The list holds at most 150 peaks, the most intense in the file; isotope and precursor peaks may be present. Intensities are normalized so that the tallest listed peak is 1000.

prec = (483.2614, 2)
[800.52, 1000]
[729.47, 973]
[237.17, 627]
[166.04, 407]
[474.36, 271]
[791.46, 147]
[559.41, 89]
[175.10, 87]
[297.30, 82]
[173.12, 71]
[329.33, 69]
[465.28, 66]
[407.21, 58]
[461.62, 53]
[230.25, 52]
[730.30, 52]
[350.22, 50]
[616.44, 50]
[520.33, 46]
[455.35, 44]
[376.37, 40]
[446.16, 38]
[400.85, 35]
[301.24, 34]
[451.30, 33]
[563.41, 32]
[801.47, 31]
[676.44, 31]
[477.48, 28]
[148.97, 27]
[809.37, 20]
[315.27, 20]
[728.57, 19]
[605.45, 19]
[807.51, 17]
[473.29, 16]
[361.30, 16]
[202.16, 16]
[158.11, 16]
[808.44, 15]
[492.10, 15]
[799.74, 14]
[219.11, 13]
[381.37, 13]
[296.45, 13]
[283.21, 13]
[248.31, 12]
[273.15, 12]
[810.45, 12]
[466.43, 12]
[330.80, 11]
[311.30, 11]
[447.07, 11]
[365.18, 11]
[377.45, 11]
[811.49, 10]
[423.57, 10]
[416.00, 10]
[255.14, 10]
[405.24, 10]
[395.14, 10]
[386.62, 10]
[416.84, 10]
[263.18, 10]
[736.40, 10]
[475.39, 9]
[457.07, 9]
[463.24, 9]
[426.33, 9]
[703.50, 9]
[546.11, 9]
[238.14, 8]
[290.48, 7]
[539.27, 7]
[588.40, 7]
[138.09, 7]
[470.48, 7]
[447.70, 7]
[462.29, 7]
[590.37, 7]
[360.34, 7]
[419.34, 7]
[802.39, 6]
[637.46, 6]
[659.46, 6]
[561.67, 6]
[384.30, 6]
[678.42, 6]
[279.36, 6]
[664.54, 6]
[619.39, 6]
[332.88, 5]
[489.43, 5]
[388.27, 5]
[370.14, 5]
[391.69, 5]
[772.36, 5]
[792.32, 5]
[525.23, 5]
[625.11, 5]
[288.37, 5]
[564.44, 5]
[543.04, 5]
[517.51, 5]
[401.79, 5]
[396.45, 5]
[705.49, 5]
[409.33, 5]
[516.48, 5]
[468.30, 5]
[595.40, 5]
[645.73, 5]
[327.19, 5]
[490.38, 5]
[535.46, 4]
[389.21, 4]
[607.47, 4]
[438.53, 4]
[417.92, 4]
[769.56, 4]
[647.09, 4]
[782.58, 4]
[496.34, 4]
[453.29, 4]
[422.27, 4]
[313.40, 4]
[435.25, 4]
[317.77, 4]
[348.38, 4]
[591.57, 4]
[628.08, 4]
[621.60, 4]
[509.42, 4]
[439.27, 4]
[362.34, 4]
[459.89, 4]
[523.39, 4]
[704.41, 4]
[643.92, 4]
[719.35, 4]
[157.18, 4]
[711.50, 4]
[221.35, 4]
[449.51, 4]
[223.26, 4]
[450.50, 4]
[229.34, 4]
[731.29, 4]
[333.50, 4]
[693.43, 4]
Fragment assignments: 166.04 is y1 | 237.17 is y2 | 350.22 is y3 | 407.21 is y4 | 446.16 is b2 | 447.07 is b2 isotope | 474.36 is prec-H2O(2+) | 520.33 is y5 | 559.41 is b3 | 616.44 is b4 | 729.47 is b5 | 730.30 is b5 isotope | 800.52 is b6 | 801.47 is b6 isotope
Candidate: [TMT6plex]-SEIGIAM[Oxidation] (confident, 99%)
PTMs: a TMT 6/10/11-plex tag on the N-terminus and oxidation on M7; Molecular formula: C38[13C]4H73N8[15N]O14S; Calculated monoisotopic mass: 964.5102 Da; Mass error: -2.0 ppm; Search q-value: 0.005; Source protein: Sarcoplasmic/endoplasmic reticulum calcium ATPase 2 (Atp2a2, O55143); Protein positions: 713-719; Observed mass: 964.508 Da; Peptide ends: one end was not made by the enzyme

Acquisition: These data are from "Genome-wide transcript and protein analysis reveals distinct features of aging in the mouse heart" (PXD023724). This sample is of Mus musculus origin. Cross-sectional aging study of hearts from genetically diverse Diversity Outbred mice at 6, 12 and 18 months of age, combining transcriptome and TMT proteome data to find age-related changes and genetic loci modulating them. Ten mice of mixed age and sex were labelled per TMT 10-plex batch, and each batch was fractionated. Whole hearts lysed in SDS buffer, reduced/alkylated, methanol/chloroform precipitated, Lys-C/trypsin digested, TMT 10-plex labelled, basic reversed-phase fractionated into 24 fractions, LC-MS/MS on Orbitrap Fusion. Sample conditions: strain: Diversity Outbred; material: heart; mixed in run: 10 mice of ages 6, 12 and 18 months, both sexes. The digesting enzyme was trypsin. MS2 spectra: CID, acquired on Orbitrap Fusion. MS2 resolution: low (0.5 m/z tolerance).